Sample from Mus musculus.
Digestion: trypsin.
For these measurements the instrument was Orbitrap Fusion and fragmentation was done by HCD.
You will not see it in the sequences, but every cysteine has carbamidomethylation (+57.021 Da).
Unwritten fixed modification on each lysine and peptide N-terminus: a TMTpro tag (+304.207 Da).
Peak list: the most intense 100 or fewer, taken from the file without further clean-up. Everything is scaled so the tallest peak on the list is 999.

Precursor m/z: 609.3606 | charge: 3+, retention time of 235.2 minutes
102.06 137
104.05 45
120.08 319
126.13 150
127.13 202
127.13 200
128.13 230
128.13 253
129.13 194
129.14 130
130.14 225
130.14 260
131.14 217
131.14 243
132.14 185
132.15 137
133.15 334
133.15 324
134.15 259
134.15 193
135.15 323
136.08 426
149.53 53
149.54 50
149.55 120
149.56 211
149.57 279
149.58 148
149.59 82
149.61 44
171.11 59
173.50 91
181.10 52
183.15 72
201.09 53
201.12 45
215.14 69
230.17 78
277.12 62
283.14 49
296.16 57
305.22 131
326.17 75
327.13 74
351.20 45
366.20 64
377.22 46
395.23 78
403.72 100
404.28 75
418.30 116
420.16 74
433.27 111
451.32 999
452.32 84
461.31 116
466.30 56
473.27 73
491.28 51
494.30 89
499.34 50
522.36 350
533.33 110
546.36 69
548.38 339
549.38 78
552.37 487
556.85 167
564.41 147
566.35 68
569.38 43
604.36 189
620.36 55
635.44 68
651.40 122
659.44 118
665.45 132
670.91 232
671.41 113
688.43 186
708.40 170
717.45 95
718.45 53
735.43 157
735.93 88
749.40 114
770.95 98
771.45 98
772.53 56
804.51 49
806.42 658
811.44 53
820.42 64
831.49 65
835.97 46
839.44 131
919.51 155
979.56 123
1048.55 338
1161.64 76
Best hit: LDSEGIELITK
Assignment confidence: very likely, 90%
Mods: only the fixed ones
Matched intensity: 51%
Bond coverage: 10 of 10
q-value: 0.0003
Species: Mus musculus
Neutral mass: 1825.060 Da
Order taken from the database: none
Peak labels:
imm E: 102.06
reporter ion: 126.13
reporter ion: 127.13
reporter ion: 127.13
reporter ion: 128.13
reporter ion: 128.13
reporter ion: 129.13
reporter ion: 129.14
reporter ion: 130.14
reporter ion: 130.14
reporter ion: 131.14
reporter ion: 131.14
reporter ion: 132.14
reporter ion: 132.15
reporter ion: 133.15
reporter ion: 133.15
reporter ion: 134.15
reporter ion: 134.15
reporter ion: 135.15
whole tag: 305.22
b(1): 418.30
y(1): 451.32
y(1) isotope: 452.32
b(2): 533.33
y(2): 552.37
b(3): 620.36
y(3): 665.45
b(4): 749.40
b(5): 806.42
b(6): 919.51
b(7): 1048.55
b(8): 1161.64